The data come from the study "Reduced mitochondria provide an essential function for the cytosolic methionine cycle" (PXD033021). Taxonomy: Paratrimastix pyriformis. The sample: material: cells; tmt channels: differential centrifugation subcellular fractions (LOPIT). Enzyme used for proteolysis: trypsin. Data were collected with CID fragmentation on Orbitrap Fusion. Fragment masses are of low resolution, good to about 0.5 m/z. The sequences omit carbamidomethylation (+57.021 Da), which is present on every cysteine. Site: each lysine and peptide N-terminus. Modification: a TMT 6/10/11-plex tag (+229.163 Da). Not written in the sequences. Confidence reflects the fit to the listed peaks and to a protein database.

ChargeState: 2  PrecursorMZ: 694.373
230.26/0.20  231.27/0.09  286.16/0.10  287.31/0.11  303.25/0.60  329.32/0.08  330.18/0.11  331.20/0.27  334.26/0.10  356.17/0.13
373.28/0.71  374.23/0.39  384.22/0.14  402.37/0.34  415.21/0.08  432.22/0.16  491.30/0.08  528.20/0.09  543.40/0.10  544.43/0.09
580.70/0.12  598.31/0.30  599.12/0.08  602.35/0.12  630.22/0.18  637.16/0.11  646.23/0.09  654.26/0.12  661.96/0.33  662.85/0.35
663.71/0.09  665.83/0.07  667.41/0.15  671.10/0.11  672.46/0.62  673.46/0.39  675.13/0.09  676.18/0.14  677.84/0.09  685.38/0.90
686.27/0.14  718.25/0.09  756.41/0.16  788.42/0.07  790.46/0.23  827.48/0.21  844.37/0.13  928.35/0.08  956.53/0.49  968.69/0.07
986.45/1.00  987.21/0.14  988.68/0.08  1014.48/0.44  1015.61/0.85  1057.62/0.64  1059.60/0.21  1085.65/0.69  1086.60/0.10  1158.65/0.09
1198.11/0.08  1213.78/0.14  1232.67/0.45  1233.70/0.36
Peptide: TAPVSAAEEQR, probability 0.99
Modifications: only the fixed ones | Formula: C55[13C]4H99N16[15N]O21 | Theoretical neutral mass: 1386.7306 Da | Organism: Paratrimastix pyriformis | Neutral mass: 1386.731 Da | Residues the ladder does not order: P3-V4, S5-A6
Fragment annotation:
- 432.22: y3
- 790.46: y7
- 986.45: y9
- 1057.62: y10
- 331.20: b1
- 402.37: b2
- 598.31: b4
- 756.41: b6
- 827.48: b7
- 956.53: b8
- 1085.65: b9
- 1213.78: b10
- 286.16: y2-17
- 415.21: y3-17
- 968.69: y9-18
- 384.22: b2-18
- 667.41: b5-18
- 928.35: a8
- 303.25: y2 or a1
- 599.12: b4 13C
- 1086.60: b9 13C